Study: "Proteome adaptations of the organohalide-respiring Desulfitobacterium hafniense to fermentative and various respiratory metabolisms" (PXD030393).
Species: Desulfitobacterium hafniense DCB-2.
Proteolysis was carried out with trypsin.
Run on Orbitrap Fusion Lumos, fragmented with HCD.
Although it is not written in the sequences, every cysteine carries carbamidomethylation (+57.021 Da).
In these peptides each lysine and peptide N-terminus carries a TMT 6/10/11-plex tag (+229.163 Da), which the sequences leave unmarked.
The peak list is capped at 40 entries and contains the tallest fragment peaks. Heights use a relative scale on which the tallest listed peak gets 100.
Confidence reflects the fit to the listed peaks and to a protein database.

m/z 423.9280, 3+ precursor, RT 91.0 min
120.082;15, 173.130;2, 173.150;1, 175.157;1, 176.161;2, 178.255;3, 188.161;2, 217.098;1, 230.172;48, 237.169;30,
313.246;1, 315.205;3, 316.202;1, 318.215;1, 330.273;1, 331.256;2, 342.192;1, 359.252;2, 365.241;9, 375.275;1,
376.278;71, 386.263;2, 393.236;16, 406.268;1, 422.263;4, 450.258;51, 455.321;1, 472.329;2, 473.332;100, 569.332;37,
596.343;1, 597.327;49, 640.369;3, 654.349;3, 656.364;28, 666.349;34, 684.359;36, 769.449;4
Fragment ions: {"376.278": "y1", "473.332": "y2", "237.169": "y2(2+)", "393.236": "b1", "450.258": "b2", "597.327": "b3", "684.359": "b4", "359.252": "y1-NH3", "455.321": "y2-H2O", "666.349": "b4-H2O", "365.241": "a1", "422.263": "a2", "569.332": "a3", "656.364": "a4", "120.082": "F immonium", "230.172": "cleaved tag"}
Call: YGFSLPK
P(correct): 0.99
Modifications: only the fixed ones
Molecular formula: C56[13C]8H98N10[15N]2O14
Error: +6.9 ppm
Intensity explained: 93%
Cleavages seen: 6 of 6
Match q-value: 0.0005